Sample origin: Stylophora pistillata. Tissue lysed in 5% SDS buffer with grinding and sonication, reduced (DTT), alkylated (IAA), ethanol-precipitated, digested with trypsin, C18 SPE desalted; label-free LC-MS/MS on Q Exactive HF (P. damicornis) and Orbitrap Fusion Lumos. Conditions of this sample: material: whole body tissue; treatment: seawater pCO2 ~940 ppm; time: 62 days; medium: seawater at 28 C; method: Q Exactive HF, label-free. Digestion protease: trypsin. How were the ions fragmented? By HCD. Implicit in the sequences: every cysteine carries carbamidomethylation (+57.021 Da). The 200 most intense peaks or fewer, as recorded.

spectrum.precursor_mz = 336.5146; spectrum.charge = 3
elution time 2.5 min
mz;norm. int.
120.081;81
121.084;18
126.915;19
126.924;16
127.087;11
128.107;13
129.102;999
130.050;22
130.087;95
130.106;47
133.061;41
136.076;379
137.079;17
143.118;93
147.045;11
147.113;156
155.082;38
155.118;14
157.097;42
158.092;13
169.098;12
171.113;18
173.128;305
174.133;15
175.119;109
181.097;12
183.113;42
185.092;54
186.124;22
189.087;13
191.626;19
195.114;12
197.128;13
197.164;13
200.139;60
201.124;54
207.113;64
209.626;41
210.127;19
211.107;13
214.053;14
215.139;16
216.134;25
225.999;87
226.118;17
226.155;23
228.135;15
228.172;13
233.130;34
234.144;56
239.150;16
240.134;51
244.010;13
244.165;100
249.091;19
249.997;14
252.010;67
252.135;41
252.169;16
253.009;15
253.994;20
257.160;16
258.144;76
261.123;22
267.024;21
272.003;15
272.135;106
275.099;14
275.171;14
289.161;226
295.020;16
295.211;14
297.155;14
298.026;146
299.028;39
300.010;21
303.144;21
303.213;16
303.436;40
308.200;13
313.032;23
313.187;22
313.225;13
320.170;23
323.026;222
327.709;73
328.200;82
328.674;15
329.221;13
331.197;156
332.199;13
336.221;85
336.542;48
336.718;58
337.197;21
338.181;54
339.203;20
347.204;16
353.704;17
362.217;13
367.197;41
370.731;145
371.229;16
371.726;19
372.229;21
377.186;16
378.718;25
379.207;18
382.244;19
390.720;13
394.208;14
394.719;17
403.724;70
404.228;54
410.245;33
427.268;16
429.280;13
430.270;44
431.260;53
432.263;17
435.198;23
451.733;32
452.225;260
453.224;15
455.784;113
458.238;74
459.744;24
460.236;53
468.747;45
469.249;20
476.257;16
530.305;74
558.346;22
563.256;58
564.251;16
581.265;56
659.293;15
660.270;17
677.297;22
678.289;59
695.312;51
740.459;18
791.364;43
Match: AKLNEYRN - very high
Elemental formula: C43H70N14O14 | Monoisotopic mass: 1006.5196 Da | Error: +2.4 ppm | Matched intensity: 23% | Backbone bonds with an ion: 7 of 7 | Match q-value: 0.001 | Precursor neutral mass: 1006.522 Da
Fragment ions: {"133.06": "y1", "289.16": "y2", "452.23": "y3", "581.27": "y4", "695.31": "y5", "468.75": "y7^2", "200.14": "b2", "313.23": "b3", "427.27": "b4", "272.14": "y2-NH3", "435.20": "y3-NH3", "563.26": "y4-H2O", "677.30": "y5-H2O", "678.29": "y5-NH3", "791.36": "y6-NH3", "459.74": "y7-H2O^2", "460.24": "y7-NH3^2", "183.11": "b2-NH3", "295.21": "b3-H2O", "410.25": "b4-NH3", "136.08": "imm(Y)", "137.08": "imm(Y) isotope", "453.22": "y3 isotope", "469.25": "y7^2 isotope"}